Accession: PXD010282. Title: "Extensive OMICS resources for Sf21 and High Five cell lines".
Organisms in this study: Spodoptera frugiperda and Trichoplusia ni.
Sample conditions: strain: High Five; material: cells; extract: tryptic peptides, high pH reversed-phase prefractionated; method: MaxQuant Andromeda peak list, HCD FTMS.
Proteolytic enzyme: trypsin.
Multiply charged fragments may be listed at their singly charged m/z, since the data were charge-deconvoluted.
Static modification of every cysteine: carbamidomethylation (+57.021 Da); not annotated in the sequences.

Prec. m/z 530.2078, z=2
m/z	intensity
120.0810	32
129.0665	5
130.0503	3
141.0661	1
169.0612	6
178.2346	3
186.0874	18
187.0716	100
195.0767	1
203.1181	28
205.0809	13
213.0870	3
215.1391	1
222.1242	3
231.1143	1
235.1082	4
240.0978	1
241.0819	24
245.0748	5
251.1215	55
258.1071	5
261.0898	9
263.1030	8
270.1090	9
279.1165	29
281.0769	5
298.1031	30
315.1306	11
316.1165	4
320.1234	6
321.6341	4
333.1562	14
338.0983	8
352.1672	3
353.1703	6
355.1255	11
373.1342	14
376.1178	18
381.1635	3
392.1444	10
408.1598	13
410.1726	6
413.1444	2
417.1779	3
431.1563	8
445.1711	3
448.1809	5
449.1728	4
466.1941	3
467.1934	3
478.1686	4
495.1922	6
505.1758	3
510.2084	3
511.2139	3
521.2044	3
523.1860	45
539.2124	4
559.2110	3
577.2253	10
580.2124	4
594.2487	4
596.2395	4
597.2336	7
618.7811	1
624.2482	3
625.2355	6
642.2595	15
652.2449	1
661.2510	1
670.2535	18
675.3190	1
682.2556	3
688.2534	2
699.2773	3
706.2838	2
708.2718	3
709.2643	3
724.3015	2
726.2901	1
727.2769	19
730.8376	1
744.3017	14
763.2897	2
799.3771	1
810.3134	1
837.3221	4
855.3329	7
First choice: FMEDFGQEG
How sure: 99%
Modified residues: none
Error: -0.4 ppm
Explained intensity: 64%
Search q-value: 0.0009
Measured neutral mass: 1058.401 Da
Stretches of unproven order: F1-M2, E8-G9
Annotated peaks: y2 (205.0809), b2 (279.1165), b3 (408.1598), b4 (523.1860), b5 (670.2535), b6 (727.2769), b7 (855.3329), y2-H2O (187.0716), y3-H2O (315.1306), y3-NH3 (316.1165), y4-NH3 (373.1342), y7-H2O (763.2897), b4-H2O (505.1758), b6-H2O (709.2643), b7-H2O (837.3221), a2 (251.1215), a4 (495.1922), a5 (642.2595), a6 (699.2773), precursor-H2O^2 (521.2044), int. GQ (186.0874), int. DF-CO (235.1082), int. QE-H2O (240.0978), int. ED (245.0748), int. QE (258.1071), int. ME (261.0898), int. DF (263.1030), int. DFG (320.1234), int. FGQ (333.1562), int. MED (376.1178), int. EDF (392.1444), int. DFGQ (448.1809), imm. F (120.0810)